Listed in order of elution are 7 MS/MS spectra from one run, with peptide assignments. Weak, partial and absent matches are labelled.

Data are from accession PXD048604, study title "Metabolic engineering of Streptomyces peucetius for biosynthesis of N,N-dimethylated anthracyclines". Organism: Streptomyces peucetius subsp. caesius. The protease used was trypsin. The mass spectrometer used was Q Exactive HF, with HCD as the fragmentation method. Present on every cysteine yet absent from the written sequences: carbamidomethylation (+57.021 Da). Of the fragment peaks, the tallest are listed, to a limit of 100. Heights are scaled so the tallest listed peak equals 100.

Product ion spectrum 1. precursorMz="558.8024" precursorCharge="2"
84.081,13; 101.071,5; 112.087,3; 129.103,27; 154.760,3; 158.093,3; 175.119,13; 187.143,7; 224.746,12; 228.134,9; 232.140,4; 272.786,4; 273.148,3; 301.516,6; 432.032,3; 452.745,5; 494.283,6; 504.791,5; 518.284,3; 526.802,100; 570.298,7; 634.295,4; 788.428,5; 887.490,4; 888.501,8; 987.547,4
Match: not identified

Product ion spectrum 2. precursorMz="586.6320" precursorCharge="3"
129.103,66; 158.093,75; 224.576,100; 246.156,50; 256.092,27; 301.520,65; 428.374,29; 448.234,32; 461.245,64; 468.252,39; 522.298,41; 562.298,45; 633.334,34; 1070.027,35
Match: TAHDKAVTEATATGSAAR
Confidence: 60%
Could also be: none
Interpreted peaks: 158.093 (y1-NH3); 246.156 (y2); 461.245 (y5); 562.298 (y6); 633.334 (y7)

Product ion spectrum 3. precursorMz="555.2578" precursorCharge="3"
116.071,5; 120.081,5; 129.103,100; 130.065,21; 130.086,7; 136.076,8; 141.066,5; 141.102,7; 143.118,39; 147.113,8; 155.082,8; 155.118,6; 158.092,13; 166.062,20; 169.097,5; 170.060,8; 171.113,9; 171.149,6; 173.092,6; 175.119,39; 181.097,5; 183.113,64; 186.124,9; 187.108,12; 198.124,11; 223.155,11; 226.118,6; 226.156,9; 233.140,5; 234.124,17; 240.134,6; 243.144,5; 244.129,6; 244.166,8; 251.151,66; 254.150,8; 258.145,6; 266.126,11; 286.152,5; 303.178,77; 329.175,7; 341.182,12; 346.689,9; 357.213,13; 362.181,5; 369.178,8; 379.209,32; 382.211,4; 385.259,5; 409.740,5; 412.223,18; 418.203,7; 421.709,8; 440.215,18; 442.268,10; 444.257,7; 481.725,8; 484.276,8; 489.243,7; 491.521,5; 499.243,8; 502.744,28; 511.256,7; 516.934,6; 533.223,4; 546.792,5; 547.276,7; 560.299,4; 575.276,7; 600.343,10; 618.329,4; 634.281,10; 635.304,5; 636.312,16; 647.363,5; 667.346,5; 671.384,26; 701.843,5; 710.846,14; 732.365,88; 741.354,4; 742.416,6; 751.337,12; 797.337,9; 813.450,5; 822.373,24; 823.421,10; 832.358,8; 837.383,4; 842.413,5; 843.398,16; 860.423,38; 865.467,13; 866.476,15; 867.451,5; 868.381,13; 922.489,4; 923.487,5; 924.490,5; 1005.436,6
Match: unknown

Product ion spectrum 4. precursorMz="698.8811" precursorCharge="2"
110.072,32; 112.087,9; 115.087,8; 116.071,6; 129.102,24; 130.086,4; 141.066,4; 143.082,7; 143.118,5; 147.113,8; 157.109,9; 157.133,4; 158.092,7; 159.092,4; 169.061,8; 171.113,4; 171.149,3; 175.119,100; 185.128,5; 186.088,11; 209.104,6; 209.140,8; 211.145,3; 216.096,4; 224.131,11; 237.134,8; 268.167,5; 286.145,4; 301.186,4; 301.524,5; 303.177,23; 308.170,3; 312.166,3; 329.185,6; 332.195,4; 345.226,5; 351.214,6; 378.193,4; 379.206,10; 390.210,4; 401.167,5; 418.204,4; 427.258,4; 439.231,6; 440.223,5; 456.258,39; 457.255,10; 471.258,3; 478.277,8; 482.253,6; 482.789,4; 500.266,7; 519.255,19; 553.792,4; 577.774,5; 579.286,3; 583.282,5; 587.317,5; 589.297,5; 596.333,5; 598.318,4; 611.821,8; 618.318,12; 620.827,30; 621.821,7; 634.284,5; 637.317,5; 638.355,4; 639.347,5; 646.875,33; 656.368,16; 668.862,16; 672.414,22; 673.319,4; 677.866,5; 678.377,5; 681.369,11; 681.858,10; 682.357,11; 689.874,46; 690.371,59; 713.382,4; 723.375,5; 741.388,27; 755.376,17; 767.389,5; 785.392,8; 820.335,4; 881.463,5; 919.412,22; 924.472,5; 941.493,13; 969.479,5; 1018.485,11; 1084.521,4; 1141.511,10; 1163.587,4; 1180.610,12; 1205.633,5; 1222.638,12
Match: RLADGVEPPMRR
Confidence: 35%
Could also be: none
Interpreted peaks: 112.087 (immonium R-NH3); 157.109 (y1-H2O); 158.092 (y1-NH3); 175.119 (y1); 401.167 (internal-DGVE); 439.231 (b4-NH3); 456.258 (b4); 471.258 (y8++); 482.253 (internal-PPMR); 611.821 (b11++); 620.827 (y11++); 639.347 (y5-NH3); 656.368 (y5); 689.874 (parent-H2O++); 690.371 (parent-NH3++); 723.375 (b7-H2O); 741.388 (b7); 767.389 (y6-H2O); 924.472 (y8-NH3); 941.493 (y8); 1222.638 (b11)
Likely interfering peptide: GLAHVVADTDDGAR, charge 2, m/z 698.85; its peaks: 171.113 (b2); 303.177 (y3); 418.204 (y4); 478.277 (b5); 634.284 (y6); 919.412 (y9); 1018.485 (y10)

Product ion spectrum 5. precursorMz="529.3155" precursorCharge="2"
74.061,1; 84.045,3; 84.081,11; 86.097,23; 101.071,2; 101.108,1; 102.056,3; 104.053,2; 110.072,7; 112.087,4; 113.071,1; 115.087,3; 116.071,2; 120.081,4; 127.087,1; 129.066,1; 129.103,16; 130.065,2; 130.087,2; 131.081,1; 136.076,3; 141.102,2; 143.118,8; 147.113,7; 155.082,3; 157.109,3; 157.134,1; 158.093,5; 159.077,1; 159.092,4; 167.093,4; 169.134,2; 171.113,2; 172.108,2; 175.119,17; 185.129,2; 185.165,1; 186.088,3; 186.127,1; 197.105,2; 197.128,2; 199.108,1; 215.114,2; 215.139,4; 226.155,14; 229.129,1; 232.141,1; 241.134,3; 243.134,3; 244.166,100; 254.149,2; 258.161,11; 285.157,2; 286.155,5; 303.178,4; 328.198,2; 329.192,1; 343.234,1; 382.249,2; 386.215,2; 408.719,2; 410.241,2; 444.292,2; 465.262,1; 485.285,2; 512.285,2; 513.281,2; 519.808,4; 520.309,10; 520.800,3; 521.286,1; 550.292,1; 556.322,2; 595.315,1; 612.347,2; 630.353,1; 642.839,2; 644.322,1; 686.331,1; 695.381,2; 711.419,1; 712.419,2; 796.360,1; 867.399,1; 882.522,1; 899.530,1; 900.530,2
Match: none found

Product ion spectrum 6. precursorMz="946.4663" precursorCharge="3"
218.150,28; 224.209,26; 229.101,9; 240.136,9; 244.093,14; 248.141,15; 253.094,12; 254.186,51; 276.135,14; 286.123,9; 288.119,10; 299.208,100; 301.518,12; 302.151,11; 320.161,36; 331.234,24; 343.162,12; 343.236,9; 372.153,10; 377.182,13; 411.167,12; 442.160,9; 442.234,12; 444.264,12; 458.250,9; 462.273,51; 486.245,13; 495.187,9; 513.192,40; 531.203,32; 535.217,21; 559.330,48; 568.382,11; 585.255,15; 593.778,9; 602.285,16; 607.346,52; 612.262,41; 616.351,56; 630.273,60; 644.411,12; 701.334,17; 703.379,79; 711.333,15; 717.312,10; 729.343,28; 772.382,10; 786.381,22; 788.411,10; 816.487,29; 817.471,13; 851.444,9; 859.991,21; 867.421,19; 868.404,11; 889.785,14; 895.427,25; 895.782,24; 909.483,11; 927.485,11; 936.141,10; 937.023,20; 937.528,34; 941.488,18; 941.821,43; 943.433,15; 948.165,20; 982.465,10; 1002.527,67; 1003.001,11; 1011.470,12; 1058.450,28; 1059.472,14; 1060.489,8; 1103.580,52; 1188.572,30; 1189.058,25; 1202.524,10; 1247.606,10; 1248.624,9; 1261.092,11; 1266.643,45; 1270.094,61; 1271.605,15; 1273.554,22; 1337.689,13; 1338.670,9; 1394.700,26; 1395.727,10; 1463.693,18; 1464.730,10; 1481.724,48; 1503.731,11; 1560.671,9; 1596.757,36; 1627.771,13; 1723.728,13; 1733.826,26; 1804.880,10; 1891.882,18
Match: no confident match

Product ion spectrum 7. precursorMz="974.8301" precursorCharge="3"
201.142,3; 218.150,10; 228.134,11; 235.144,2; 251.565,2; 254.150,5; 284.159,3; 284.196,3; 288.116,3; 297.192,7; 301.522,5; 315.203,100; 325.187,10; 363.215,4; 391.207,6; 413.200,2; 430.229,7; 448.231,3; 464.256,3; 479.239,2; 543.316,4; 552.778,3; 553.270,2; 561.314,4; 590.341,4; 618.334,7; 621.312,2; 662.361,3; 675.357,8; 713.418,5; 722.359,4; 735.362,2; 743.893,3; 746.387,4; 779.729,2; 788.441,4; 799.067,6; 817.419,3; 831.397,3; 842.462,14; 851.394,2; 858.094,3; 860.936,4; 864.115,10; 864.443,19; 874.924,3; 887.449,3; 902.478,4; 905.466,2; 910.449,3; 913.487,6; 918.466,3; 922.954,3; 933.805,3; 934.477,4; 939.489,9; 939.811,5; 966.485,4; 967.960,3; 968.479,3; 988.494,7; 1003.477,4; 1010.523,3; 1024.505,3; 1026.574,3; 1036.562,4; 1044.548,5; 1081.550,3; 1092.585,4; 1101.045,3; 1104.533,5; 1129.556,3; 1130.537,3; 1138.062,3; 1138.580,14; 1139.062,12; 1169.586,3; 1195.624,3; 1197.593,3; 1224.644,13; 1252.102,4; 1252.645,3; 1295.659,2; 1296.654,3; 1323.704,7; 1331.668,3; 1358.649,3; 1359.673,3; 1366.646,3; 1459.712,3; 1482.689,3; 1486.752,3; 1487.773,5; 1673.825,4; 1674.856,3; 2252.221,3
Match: not identified